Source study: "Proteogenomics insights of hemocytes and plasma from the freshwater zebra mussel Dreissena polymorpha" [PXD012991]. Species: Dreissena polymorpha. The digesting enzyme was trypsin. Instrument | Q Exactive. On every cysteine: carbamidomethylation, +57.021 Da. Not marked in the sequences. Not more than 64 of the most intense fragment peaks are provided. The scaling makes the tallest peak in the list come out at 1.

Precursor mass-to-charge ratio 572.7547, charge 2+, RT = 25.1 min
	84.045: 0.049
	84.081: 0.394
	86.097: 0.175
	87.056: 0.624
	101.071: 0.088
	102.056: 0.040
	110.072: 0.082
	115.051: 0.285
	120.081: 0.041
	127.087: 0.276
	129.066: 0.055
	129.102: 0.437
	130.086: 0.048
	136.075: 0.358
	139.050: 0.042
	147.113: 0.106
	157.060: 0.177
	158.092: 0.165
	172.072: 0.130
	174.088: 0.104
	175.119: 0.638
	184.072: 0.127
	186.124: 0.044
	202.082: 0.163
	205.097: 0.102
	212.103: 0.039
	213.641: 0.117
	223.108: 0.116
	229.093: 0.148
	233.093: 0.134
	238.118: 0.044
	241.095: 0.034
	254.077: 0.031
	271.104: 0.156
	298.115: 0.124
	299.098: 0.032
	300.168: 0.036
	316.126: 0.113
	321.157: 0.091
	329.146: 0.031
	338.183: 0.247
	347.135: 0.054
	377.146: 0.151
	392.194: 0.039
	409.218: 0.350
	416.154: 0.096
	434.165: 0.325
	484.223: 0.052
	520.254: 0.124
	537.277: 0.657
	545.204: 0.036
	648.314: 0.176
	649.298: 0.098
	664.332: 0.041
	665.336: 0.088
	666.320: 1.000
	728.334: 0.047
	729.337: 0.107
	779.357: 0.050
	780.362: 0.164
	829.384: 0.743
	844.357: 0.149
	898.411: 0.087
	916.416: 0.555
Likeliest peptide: GGNSYEQAYR (99%)
Modified residues: none | Chemical formula: C48H69N15O18 | Precursor error: +0.3 ppm | Matched intensity: 65% | From protein: T-complex protein 1 subunit alpha (DPMN_102628, A0A9D4LJC9) | Taxon: Dreissena polymorpha | Observed mass: 1143.495 Da | Residues the ladder does not order: none
Assigned peaks: 175.119: y1; 338.183: y2; 409.218: y3; 537.277: y4; 666.320: y5; 829.384: y6; 916.416: y7; 115.051: b2; 229.093: b3; 316.126: b4; 158.092: y1-17; 321.157: y2-17; 392.194: y3-17; 520.254: y4-17; 648.314: y5-18; 649.298: y5-17; 898.411: y7-18; 298.115: b4-18; 299.098: b4-17; 87.056: a2; 172.072: internal-GN; 174.088: internal-NS-28; 184.072: internal-NS-18; 202.082: internal-NS; 329.146: internal-EQA; 84.045: immonium E-18; 101.071: immonium Q; 102.056: immonium E; 136.075: immonium Y